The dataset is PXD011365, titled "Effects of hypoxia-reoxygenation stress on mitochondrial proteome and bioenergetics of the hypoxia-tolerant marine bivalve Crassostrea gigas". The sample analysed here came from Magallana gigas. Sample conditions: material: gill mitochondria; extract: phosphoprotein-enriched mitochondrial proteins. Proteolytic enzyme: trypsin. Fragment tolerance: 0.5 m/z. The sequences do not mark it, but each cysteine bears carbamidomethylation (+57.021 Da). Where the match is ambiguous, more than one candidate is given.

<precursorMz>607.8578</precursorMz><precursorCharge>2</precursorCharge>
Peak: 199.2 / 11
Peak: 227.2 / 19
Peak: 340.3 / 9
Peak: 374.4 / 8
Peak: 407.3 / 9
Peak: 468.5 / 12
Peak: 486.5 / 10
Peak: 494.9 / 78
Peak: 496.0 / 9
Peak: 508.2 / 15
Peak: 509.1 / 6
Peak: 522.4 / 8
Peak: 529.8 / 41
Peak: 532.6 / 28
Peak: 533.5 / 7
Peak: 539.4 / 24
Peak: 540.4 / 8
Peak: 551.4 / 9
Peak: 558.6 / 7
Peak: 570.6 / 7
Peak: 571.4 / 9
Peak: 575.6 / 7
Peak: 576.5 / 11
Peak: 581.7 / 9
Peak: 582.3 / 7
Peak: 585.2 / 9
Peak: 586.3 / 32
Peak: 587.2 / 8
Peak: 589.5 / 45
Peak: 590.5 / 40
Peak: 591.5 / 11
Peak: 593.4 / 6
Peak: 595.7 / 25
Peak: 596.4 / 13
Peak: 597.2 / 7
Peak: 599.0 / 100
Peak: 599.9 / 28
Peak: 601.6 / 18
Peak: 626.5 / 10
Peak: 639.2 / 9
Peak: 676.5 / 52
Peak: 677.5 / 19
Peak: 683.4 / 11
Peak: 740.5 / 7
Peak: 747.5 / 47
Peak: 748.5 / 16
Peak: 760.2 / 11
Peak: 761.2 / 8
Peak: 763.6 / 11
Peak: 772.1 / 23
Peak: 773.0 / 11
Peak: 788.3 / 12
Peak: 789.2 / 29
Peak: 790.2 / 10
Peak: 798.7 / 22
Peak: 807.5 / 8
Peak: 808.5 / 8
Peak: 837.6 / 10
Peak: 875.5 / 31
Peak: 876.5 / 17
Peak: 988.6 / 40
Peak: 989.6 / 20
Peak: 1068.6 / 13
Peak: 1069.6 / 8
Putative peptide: IILQASGGTNIK - 99%
Modified residues: none
Elemental formula: C53H95N15O17
Theoretical neutral mass: 1213.7030 Da
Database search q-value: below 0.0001
Source protein: Omega-crystallin (CGI_10026867, K1QVG5)
Protein positions: 247-258
Species: Magallana gigas
Order not fixed by the main ion series: N10-I11
Ions assigned: 199.2: a2, 227.2: b2, 340.3: b3, 374.4: y3, 468.5: b4, 494.9: y10^2+, 522.4: b5-NH3, 539.4: b5, 540.4: b5 13C, 551.4: y11^2+, 589.5: y6, 599.0: precursor-H2O^2+, 626.5: b6, 676.5: y7, 677.5: y7 13C, 683.4: b7, 740.5: b8, 747.5: y8, 748.5: y8 13C, 875.5: y9, 876.5: y9 13C, 988.6: y10, 989.6: y10 13C, 1068.6: b11, 1069.6: b11 13C